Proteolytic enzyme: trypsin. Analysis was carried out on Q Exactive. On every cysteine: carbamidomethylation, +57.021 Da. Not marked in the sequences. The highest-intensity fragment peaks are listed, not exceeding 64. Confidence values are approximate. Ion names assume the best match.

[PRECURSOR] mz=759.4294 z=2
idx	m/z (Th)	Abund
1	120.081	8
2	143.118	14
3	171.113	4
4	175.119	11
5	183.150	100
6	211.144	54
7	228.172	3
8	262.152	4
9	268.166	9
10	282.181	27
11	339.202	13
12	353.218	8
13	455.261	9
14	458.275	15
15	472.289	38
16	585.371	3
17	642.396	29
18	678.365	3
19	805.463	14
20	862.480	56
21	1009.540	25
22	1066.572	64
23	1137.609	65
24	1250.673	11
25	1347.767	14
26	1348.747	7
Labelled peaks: y1+ +R at 175.119, y2+ +S at 262.152, y4+ +PI at 472.289, y5+ +L at 585.371, y6+ +G at 642.396, y7+ +Y at 805.463, y8+ +G at 862.480, y9+ +F at 1009.540, y10+ +G at 1066.572, y11+ +A at 1137.609, b2+ +AV at 171.113, b3+ +P at 268.166, y4-NH3+ at 455.261, a2+ at 143.118, internal-PL-CO at 183.150, internal-PL at 211.144, internal-PLA at 282.181, internal-PLAG at 339.202, imm F at 120.081
Likeliest peptide: AVPLAGFGYGLPISR (0.99)
Formula: C72H112N18O18; Calculated monoisotopic mass: 1516.8402 Da; Precursor mass error: +2.7 ppm; Explained intensity: 90%; Bonds covered: 12 of 14; Measured neutral mass: 1516.844 Da; Residues the ladder does not order: A1-V2, P12-I13